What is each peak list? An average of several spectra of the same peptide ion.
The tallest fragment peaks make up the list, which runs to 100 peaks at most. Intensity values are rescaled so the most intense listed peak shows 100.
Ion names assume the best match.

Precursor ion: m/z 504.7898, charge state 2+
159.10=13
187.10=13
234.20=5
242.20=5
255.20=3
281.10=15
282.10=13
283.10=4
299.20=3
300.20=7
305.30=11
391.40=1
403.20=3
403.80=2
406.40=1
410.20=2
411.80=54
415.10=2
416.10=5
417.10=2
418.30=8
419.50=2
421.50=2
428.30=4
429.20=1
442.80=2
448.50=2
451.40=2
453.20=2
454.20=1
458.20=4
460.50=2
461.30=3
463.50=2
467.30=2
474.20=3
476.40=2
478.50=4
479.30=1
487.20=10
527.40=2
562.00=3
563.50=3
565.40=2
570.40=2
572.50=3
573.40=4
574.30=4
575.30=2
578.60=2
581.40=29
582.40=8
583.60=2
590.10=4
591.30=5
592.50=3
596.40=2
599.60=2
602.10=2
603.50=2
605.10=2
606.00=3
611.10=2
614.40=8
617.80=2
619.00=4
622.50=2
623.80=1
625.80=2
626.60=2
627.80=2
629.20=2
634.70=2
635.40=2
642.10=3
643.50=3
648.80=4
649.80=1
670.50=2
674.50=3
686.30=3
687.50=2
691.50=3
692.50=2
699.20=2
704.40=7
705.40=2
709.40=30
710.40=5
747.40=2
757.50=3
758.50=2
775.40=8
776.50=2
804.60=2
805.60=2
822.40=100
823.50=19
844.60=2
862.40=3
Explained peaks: y2 +SK at 234.20, y3 +A at 305.30, y4 +I at 418.30, y5 +Y at 581.40, y6 +Q at 709.40, y7 +L at 822.40, y7^2 at 411.80, b2 +SV at 187.10, b3 +L at 300.20, b4 +Q at 428.30, b5 +Y at 591.30, b6 +I at 704.40, b7 +A at 775.40, b8 +S at 862.40, b5-H2O at 573.40, b5-NH3 at 574.30, b6-H2O at 686.30, b7-H2O at 757.50, a2 at 159.10, b4 isotope at 429.20, y5 isotope at 582.40, b6 isotope at 705.40, y6 isotope at 710.40, b7 isotope at 776.50, y7 isotope at 823.50
Likeliest peptide: SVLQYIASK (0.99)
Elemental formula: C46H77N11O14; Protein match: Uncharacterized protein UNK4,15 (SPAC2E11.15, O14080); Position in protein: 86-94; Order not shown by the fragments: S1-V2

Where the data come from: The sample was obtained from Schizosaccharomyces pombe. Fragmentation used: CID. MS2 resolution: low (0.5 m/z tolerance).